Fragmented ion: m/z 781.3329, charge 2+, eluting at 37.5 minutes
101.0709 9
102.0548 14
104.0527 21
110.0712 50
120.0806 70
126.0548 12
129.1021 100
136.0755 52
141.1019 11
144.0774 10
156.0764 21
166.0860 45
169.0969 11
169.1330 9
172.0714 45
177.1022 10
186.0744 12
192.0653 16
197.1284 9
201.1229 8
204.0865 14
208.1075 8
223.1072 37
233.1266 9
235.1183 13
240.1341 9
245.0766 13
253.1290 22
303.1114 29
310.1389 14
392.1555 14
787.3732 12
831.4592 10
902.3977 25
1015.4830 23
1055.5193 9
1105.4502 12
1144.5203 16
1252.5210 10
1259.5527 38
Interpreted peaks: imm(E) 102.0548 | imm(M) 104.0527 | imm(F) 120.0806 | a2 144.0774 | y1 166.0860 | b2 172.0714 | y2 223.1072 | int DE 245.0766 | b3 303.1114 | y3 310.1389 | y7 787.3732 | y8 902.3977 | y9 1015.4830 | b10 1105.4502 | y10 1144.5203 | b11 1252.5210 | y11 1259.5527
Sequences that fit:
1) NGMDEIDRSSFSGF (very high)
Modifications: none; Precursor error: -0.1 ppm; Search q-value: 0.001; Neutral mass: 1560.651 Da; Order not fixed by the main ion series: N1-G2, R8-S10

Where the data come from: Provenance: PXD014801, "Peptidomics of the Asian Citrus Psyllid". The sample originates from Diaphorina citri. The peptides under study were measured in the absence of a protease digestion step. For these measurements the instrument was Orbitrap Fusion Lumos.